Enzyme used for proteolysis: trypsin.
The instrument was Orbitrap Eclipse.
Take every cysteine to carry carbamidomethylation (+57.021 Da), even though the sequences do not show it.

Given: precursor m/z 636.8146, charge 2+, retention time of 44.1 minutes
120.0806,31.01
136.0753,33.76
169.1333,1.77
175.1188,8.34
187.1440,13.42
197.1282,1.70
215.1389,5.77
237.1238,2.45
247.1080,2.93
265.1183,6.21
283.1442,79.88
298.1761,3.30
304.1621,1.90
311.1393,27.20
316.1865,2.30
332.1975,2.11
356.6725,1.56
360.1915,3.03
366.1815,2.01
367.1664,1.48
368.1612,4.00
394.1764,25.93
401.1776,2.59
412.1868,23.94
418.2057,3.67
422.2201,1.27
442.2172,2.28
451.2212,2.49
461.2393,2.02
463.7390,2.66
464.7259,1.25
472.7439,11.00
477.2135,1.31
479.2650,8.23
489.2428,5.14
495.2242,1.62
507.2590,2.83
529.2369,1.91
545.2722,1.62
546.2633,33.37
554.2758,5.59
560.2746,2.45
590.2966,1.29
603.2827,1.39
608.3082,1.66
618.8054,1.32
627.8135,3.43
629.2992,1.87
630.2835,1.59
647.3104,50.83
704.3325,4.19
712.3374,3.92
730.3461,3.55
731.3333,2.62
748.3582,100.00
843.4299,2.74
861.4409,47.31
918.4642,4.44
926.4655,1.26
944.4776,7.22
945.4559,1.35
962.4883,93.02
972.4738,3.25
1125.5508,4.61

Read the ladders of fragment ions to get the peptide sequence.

The precursor at m/z 636.8146 with charge 2+ has a neutral mass of 1271.615 Da.

The y ions, taken from the C-terminus, build up from water plus a proton (19.018):
y1 175.1188: +156.1010 = R
y2 304.1621: +129.0433 = E
y3 418.2057: +114.0436 = N
y4 489.2428: +71.0371 = A
y5 546.2633: +57.0205 = G
y6 647.3104: +101.0471 = T
y7 748.3582: +101.0478 = T
y8 861.4409: +113.0827 = L/I
y9 962.4883: +101.0474 = T
y10 1125.5508: +163.0625 = Y
Taking the last y ion from MH+ leaves 147.07 = F

b ladder from the N-terminus, baseline proton = 1.007:
b2 311.1393: +310.1320 = possibly F + Y
b3 412.1868: +101.0475 = T

The peptide FYTLTTGANER is the match, with a theoretical mass of 1271.615 Da. Telling L from I takes more than these masses.

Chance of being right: 99%
Interpreted peaks:
- 748.36: y7
- 962.49: y9
- 283.14: a2
- 647.31: y6
- 861.44: y8
- 136.08: imm(Y)
- 546.26: y5
- 120.08: imm(F)
- 311.14: b2
- 394.18: b3-18
- 412.19: b3
- 187.14: TL-28 internal
- 472.74: y9-18^2
- 175.12: y1
- 944.48: y9-18
- 265.12: y5-17^2
- 215.14: TL internal
- 554.28: y10-18^2
- 489.24: y4
- 1125.55: y10
- 418.21: y3
- 730.35: y7-18
- 627.81: precursor-18^2
- 298.18: TLT-18 internal
- 507.26: b4-18
- 843.43: y8-18
- 731.33: y7-17
- 401.18: y3-17
- 316.19: TLT internal
- 529.24: y5-17
- 304.16: y2
- 629.30: y6-18
- 197.13: TL-18 internal
- 608.31: b5-18
- 630.28: y6-17
- 945.46: y9-17
- 422.22: y8-18^2